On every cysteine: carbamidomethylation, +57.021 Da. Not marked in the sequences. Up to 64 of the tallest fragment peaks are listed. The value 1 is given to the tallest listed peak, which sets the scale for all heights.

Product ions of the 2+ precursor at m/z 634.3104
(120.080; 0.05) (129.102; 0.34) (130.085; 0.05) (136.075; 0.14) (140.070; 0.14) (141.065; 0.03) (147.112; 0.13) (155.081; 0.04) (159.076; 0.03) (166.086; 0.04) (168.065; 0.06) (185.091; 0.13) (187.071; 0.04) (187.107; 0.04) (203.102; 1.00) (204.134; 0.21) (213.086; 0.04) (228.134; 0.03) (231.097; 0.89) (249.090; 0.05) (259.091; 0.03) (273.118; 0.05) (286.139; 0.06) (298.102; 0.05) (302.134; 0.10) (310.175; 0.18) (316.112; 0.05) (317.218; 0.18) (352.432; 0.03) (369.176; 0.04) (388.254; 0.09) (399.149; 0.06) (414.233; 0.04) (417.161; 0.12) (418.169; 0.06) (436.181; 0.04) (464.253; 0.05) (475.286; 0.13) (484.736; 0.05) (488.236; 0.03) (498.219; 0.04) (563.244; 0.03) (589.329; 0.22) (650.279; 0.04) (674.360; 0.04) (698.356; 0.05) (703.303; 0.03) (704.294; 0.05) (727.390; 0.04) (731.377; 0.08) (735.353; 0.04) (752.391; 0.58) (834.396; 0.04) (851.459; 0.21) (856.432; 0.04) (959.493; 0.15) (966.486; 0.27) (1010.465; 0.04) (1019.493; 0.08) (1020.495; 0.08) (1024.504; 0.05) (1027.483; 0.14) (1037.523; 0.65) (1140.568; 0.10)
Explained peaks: 129.102 [y1-H2O], 130.085 [y1-NH3], 136.075 [immonium Y], 141.065 [SA-H2O internal], 147.112 [y1], 159.076 [SA internal], 187.071 [AD internal], 187.107 [y2-NH3], 203.102 [a2], 204.134 [y2], 213.086 [b2-H2O], 231.097 [b2], 273.118 [NSA internal], 286.139 [ADV internal], 298.102 [EAD-H2O internal], 302.134 [b3], 316.112 [EAD internal], 317.218 [y3], 388.254 [y4], 399.149 [b4-H2O], 417.161 [b4], 436.181 [YNSA internal], 475.286 [y5], 498.219 [b5-H2O], 589.329 [y6], 752.391 [y7], 851.459 [y8], 966.486 [y9], 1020.495 [y10-NH3], 1037.523 [y10]
Possible identities: {"TEADVYNSALGK": "99%"}
Modified residues: none | Calculated monoisotopic mass: 1266.6092 Da | Precursor error: -2.3 ppm | Explained intensity: 74% | Bonds covered: 10 of 11 | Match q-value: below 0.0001 | From protein: GldM (gldM, A5FIT0) | Species: Flavobacterium johnsoniae | Neutral mass: 1266.606 Da | Stretches of unproven order: T1-E2

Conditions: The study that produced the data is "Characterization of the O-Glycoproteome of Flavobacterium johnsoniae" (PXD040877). Species: Flavobacterium johnsoniae UW101. Recorded for this sample: strain: UW101; extract: SDS-PAGE gel bands, trypsin digest. Proteins were proteolysed with trypsin. For these measurements the instrument was Orbitrap Fusion Lumos.